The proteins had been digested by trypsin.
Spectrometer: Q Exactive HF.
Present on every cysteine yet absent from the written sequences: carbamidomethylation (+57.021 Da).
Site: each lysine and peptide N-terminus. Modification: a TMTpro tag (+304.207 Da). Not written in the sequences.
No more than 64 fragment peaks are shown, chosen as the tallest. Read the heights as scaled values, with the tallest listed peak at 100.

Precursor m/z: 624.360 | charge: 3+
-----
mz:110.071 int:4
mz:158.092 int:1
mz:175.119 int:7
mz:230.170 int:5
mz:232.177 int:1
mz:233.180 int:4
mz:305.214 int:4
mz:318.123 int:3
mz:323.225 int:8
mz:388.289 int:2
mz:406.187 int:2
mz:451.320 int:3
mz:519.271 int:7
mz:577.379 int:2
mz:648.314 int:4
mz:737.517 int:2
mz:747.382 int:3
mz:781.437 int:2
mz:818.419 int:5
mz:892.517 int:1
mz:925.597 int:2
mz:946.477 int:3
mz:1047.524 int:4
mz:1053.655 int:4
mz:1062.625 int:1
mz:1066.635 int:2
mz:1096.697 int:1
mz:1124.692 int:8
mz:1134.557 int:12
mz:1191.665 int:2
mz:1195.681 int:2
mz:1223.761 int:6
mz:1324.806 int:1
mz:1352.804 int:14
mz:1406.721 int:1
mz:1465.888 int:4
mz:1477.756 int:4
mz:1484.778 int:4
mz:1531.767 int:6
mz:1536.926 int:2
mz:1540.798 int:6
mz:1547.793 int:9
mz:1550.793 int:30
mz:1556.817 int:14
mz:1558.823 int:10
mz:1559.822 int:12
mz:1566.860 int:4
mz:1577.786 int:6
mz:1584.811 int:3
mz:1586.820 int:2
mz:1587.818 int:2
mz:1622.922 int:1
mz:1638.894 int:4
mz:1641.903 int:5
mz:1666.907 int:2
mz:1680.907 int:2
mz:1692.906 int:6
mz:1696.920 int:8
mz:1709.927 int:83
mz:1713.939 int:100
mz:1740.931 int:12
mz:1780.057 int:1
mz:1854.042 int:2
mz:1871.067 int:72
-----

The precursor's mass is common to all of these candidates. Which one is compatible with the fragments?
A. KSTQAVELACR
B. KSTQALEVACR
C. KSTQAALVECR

Selected: A, KSTQAVELACR. Per candidate, the matched b and y ions number 17 for A, 13 for B and 11 for C.

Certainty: very high, 99%
Assignments: 158.092 -> y_1-NH3 | 175.119 -> y_1 | 305.214 -> whole tag | 318.123 -> y_2-NH3 | 406.187 -> y_3 | 519.271 -> y_4 | 648.314 -> y_5 | 737.517 -> b_1 | 747.382 -> y_6 | 818.419 -> y_7 | 925.597 -> b_3 | 946.477 -> y_8 | 1047.524 -> y_9 | 1053.655 -> b_4 | 1096.697 -> a_5 | 1124.692 -> b_5 | 1134.557 -> y_10 | 1223.761 -> b_6 | 1324.806 -> a_7 | 1352.804 -> b_7 | 1465.888 -> b_8 | 1536.926 -> b_9 | 1871.067 -> precursor